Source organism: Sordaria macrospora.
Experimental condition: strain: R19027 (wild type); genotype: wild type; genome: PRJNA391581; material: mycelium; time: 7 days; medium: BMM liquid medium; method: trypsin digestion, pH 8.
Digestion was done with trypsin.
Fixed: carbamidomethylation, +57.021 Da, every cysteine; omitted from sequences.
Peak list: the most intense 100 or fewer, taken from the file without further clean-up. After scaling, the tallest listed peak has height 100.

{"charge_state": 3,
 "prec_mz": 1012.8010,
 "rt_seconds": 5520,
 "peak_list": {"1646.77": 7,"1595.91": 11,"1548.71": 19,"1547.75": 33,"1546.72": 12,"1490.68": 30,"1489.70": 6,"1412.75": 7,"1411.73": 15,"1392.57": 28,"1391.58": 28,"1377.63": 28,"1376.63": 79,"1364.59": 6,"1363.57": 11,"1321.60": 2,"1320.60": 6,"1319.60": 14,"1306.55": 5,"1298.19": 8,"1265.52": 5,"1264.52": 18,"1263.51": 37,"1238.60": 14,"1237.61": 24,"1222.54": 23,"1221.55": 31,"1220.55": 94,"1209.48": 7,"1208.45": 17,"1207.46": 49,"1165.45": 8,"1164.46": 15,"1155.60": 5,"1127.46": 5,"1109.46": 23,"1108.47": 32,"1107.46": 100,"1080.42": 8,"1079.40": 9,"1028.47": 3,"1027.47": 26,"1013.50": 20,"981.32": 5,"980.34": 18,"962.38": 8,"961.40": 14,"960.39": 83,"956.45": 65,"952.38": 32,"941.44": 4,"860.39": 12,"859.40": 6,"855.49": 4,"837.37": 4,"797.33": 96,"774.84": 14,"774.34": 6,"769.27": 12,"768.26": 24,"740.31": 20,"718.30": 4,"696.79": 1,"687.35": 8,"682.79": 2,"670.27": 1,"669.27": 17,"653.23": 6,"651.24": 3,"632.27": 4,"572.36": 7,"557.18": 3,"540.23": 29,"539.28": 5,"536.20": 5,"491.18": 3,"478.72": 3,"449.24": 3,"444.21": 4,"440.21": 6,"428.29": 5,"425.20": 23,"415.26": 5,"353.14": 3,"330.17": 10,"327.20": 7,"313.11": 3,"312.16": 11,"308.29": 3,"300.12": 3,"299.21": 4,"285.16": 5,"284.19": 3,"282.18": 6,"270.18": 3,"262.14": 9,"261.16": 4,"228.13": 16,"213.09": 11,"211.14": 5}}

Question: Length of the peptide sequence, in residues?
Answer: 28 residues in total.

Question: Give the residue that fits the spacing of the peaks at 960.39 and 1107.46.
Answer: Spacing 147.07 -> phenylalanine (F), residue mass 147.07.

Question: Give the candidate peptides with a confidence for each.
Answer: LAPDGDHMDPDVQVGLGVLFYGAEDYDK, probability 99%

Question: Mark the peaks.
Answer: 1107.46 (y9); 797.33 (y7); 1220.55 (y10); 960.39 (y8); 1376.63 (y12); 956.45 (b19-H2O++); 1263.51 (b12); 1108.47 (y9 isotope); 952.38 (b9); 1221.55 (y10 isotope); 1490.68 (b14); 540.23 (y4); 1377.63 (y12 isotope); 1391.58 (b13); 425.20 (y3); 740.31 (y6); 1264.52 (b12 isotope); 669.27 (y5); 228.13 (int VQ); 1164.46 (b11); 961.40 (y8 isotope); 1319.60 (y11); 1546.72 (y14); 213.09 (int PD); 312.16 (int PDV); 262.14 (y2); 327.20 (int VQV); 282.18 (b3); 859.40 (b17++); 1489.70 (y13); 653.23 (int PDGDHM); 440.21 (int PDVQ); 774.34 (b15++); 1320.60 (y11 isotope); 285.16 (int QVG); 1265.52 (b12 2nd isotope); 539.28 (int PDVQV); 261.16 (int LF); 837.37 (b8); 632.27 (b12++); 270.18 (int VGL); 1321.60 (y11 2nd isotope)

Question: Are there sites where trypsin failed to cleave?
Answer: The peptide contains none.

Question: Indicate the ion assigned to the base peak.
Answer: m/z 1107.46 corresponds to y9, i.e. the last 9 residues (FYGAEDYDK), charge 1+.